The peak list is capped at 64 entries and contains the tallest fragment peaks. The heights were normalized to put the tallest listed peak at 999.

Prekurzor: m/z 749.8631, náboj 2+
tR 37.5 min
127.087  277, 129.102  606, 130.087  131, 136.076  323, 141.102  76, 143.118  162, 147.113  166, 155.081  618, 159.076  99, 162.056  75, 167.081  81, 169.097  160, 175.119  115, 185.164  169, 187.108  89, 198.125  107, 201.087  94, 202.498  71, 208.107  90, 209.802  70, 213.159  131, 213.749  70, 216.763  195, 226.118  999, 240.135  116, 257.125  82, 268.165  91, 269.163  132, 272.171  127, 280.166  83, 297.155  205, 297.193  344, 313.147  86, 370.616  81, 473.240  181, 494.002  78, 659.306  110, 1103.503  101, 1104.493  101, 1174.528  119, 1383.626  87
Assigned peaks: {"y1": 147.113, "y3": 473.240, "y5": 659.306, "y10": 1103.503, "y11": 1174.528, "b2": 155.081, "b3": 226.118, "y1-H2O": 129.102, "y1-NH3": 130.087, "b3-H2O": 208.107, "a2": 127.087, "a3": 198.125, "internal PA-CO": 141.102, "internal AS": 159.076, "internal PA": 169.097, "internal ANA": 257.125, "internal PAV": 268.165, "Y immonium": 136.076}
Peptide: GPAVASTANAADYYK
ID confidence: very strong, 99%
Formula: C66H99N17O23 | Share of listed intensity explained: 61% | Cleavages seen: 7 of 14 | Protein: glucan 1,3-beta-glucosidase (AFUA_1G11460, Q4WSV9) | Measured neutral mass: 1497.712 Da | Termini: one end was not made by the enzyme

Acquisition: Sample details: material: conidial surface peptides (trypsin shaving); medium: potato dextrose agar. The proteins were cleaved with trypsin. Spectra from Q Exactive HF.